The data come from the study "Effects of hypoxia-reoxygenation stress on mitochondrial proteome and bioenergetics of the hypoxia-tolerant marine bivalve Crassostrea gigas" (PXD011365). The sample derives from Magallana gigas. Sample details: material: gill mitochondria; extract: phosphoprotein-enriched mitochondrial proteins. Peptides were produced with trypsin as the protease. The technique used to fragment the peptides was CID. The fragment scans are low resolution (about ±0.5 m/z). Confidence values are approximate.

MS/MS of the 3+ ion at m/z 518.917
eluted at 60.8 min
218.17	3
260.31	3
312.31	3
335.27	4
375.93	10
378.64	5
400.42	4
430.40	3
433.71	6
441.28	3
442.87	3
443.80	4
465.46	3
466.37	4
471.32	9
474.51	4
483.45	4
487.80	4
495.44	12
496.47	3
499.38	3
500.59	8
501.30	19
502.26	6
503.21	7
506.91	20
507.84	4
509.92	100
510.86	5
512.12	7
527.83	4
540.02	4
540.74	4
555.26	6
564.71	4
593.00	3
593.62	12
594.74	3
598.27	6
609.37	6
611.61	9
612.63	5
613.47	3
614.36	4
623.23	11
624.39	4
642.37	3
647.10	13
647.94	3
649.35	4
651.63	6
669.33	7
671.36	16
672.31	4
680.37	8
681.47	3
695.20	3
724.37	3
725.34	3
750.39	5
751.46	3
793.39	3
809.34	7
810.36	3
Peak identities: {"y3": 501.30, "y4": 614.36, "y5": 671.36, "b5": 598.27, "b6": 669.33, "b9 2+": 471.32, "y3 isotope": 502.26, "y5 isotope": 672.31}
Best hit: HSELMASQGIYYR - firm
Mods: none
Chemical formula: C68H103N19O21S
Intensity explained: 15%
Bond coverage: 5 of 12
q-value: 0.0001
Order not shown by the fragments: H1-M5, S7-Q8, Y11-R13